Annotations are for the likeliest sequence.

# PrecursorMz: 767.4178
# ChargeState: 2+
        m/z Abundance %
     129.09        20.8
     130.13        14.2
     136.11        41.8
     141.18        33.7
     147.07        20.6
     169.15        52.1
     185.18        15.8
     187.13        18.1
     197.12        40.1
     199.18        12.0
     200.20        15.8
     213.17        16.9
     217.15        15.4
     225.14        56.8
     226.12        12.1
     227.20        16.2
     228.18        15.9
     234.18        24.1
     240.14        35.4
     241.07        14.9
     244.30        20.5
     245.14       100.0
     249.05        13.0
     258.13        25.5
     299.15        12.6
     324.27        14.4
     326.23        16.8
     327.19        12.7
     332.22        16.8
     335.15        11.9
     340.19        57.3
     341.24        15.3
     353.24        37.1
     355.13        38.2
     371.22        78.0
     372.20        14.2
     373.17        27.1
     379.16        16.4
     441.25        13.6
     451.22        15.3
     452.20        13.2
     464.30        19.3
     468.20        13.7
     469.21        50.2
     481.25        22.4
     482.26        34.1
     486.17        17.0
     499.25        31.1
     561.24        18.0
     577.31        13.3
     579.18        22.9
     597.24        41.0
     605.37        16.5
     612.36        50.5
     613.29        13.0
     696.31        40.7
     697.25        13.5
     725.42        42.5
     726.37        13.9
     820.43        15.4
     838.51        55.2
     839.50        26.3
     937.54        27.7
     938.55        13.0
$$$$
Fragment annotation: 147.07 y1 +K; 234.18 y2 +S; 371.22 y3 +H; 499.25 y4 +Q; 612.36 y5 +L; 725.42 y6 +L; 838.51 y7 +L; 937.54 y8 +V; 225.14 b2 +[Ammonia-loss]-QL; 340.19 b3 +D; 469.21 b4 +E; 597.24 b5 +Q; 696.31 b6 +V; 129.09 y1-H2O; 217.15 y2-NH3; 481.25 y4-H2O; 482.26 y4-NH3; 451.22 b4-H2O; 579.18 b5-H2O; 197.12 a2; 441.25 a4; 372.20 y3 isotope; 613.29 y5 isotope; 697.25 b6 isotope; 726.37 y6 isotope; 839.50 y7 isotope; 938.55 y8 isotope
Peptide: [Ammonia-loss]-QLDEQVLLLQHSK (0.99)
Modified residues: ammonia loss on the N-terminus; Mass error: +0.8 ppm; Share of listed intensity explained: 51%; Species: Mus musculus; Precursor neutral mass: 1532.821 Da

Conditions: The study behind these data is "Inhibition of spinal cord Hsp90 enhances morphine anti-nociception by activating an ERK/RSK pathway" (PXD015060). The sample is from Mus musculus. Spectra were acquired on Orbitrap Fusion Lumos. MS2 resolution: low (0.5 m/z tolerance).